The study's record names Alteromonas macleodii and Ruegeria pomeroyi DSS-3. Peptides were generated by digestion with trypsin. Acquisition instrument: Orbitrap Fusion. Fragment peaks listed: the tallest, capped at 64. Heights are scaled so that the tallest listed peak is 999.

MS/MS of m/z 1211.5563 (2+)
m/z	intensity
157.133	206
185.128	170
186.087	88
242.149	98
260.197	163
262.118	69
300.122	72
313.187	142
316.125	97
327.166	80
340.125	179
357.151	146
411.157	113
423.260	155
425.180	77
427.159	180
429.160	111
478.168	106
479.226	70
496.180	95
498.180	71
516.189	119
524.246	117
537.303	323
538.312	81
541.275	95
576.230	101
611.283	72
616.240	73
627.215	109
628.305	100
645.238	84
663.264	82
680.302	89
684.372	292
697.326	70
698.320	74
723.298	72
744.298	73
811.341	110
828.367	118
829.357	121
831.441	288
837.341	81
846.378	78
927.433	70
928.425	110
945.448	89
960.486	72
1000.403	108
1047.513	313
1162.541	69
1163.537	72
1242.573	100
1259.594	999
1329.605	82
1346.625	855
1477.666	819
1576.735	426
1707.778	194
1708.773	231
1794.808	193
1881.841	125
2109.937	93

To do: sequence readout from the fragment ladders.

Charge 2+ and m/z 1211.5563 put the neutral mass of the precursor at 2421.098 Da.

y-ion series, C-terminus onward, starting at 19.018 (water plus a proton):
y2 260.197: +241.179 = a gap that may be K + L/I (this step gives no order)
y3 423.260: +163.063 = Y
y4 537.303: +114.043 = N
y5 684.372: +147.069 = F
y6 831.441: +147.069 = F
y7 960.486: +129.045 = E
y8 1047.513: +87.027 = S
y9 1162.541: +115.028 = D
y10 1259.594: +97.053 = P
y11 1346.625: +87.031 = S
y12 1477.666: +131.041 = M
y13 1576.735: +99.069 = V
y14 1707.778: +131.043 = M
y15 1794.808: +87.030 = S
y16 1881.841: +87.033 = S
y? 2109.937: +228.096 = a gap that may be D + L/I, or E + V, or M + P, or N + N (this step gives no order)
The whole peptide (MH+) lies 312.17 above the last y ion, matching an unresolved gap

The b ladder begins at 1.007 (a proton) and is read from the N-terminus:
b2 185.128: +184.121 = a gap that may be A + L/I (this step gives no order)
b3 313.187: +128.059 = Q
b? 541.275: +228.088 = a gap that may be M + P, or N + N (this step gives no order)
b? 628.305: +87.030 = S
b? 846.378: +218.073 = a gap that may be A + M(+15.99), or M + S (this step gives no order)
b? 945.448: +99.070 = V

These steps get as far as [gap 184.121]Q[gap 228.088]SSMVMSPDSEFFNY[gap 241.179], leaving the gaps open.

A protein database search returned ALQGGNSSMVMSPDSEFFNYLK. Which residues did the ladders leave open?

- AL: calculated 184.121, observed 184.121
- GGN: calculated 228.086, observed 228.088
- LK: calculated 241.179, observed 241.179
Total: 2421.098 Da calculated, 2421.098 Da from the precursor.

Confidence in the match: very strong
Labelled peaks: 1259.594 y10 | 1346.625 y11 | 1477.666 y12 | 1576.735 y13 | 537.303 y4 | 1047.513 y8 | 684.372 y5 | 831.441 y6 | 1708.773 y14+i | 157.133 a2 | 1707.778 y14 | 1794.808 y15 | 185.128 b2 | 260.197 y2 | 423.260 y3 | 357.151 QGGN internal | 313.187 b3 | 1881.841 y16 | 829.357 b9-NH3 | 828.367 b9-H2O | 524.246 b6-NH3 | 429.160 PDSE internal | 928.425 b10-NH3 | 576.230 PDSEF internal | 628.305 b7 | 242.149 LQ internal | 316.125 GGNS internal | 541.275 b6 | 2109.937 y19 | 945.448 b10 | 186.087 QG internal | 1329.605 y11-NH3 | 846.378 b9 | 425.180 FNY internal | 300.122 SPD internal | 1163.537 y9+i | 723.298 PDSEFF internal | 960.486 y7 | 611.283 b7-NH3 | 927.433 b10-H2O | 697.326 b8-H2O | 262.118 FN internal | 1162.541 y9